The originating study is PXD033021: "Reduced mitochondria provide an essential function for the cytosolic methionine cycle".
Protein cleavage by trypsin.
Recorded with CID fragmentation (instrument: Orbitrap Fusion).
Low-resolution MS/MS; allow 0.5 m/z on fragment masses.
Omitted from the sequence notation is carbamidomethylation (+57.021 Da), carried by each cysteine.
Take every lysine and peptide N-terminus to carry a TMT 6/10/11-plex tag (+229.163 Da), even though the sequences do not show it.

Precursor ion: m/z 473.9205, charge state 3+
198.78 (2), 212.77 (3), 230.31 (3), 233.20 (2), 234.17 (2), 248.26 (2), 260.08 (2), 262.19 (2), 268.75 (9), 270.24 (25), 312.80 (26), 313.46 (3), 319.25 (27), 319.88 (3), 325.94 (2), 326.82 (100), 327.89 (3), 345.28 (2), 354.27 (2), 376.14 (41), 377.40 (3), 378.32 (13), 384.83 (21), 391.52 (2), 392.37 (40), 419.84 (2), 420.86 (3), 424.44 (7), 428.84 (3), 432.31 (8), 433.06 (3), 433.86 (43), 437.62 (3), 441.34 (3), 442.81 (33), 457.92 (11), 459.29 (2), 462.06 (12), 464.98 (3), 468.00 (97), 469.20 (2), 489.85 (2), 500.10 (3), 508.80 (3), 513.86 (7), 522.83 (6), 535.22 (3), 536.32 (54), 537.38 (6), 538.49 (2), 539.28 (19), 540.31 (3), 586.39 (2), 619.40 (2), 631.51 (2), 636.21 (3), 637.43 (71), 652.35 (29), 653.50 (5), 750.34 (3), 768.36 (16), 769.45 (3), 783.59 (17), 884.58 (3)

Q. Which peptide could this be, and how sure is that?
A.
1) GHDLMTCK | very high

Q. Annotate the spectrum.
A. 376.14 (y1), 536.32 (y2), 268.75 (y2^2), 637.43 (y3), 319.25 (y3^2), 768.36 (y4), 384.83 (y4^2), 441.34 (y5^2), 424.44 (b2), 539.28 (b3), 270.24 (b3^2), 652.35 (b4), 326.82 (b4^2), 783.59 (b5), 392.37 (b5^2), 884.58 (b6), 442.81 (b6^2), 522.83 (b7^2), 433.86 (b6-H2O^2), 468.00 (precursor-H2O^3), 537.38 (y2 iso1), 540.31 (b3 iso1), 653.50 (b4 iso1), 769.45 (y4 iso1)

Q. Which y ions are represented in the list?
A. y1, y2, y3, y4 and y5.

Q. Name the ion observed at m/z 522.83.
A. Assignment for m/z 522.83: b7^2, i.e. the first 7 residues (GHDLMTC), charge 2+.

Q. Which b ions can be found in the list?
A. b2, b3, b4, b5, b6 and b7.

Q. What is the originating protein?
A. 25.3 kDa vesicle transport protein (PAPYR_937, A0ABQ8UT58), residues 26 to 33.